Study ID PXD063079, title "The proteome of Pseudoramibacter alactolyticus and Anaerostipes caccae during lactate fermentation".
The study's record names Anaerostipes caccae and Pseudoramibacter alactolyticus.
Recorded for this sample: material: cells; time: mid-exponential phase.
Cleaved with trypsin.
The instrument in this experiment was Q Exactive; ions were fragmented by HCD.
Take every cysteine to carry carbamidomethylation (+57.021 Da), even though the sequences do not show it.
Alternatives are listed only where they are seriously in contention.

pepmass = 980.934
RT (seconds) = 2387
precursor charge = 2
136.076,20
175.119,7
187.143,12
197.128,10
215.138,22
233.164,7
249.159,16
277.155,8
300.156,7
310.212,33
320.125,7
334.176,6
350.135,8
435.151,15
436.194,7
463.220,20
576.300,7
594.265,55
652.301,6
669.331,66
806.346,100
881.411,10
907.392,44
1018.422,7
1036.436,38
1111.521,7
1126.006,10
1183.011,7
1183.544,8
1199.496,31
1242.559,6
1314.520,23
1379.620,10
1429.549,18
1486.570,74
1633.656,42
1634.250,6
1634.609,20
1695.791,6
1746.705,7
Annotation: {"175.119": "y_1+", "436.194": "y_3+", "594.265": "y_5+", "806.346": "y_7+", "907.392": "y_8+", "1036.436": "y_9+", "1199.496": "y_10+", "1314.520": "y_11+", "1429.549": "y_12+", "1486.570": "y_13+", "1633.656": "y_14+", "1746.705": "y_15+", "215.138": "b_2+", "1018.422": "y_9-H2O+", "197.128": "b_2-H2O+", "310.212": "b_3-H2O+", "187.143": "a_2+", "320.125": "int FGD", "435.151": "int FGDD", "136.076": "immonium Y"}
Match: LTIFGDDYETPDGTCTR
Reliability: confident, 99%
Competing matches: none found
Theoretical neutral mass: 1959.8520 Da | Intensity explained: 70% | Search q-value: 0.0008 | Neutral mass: 1959.853 Da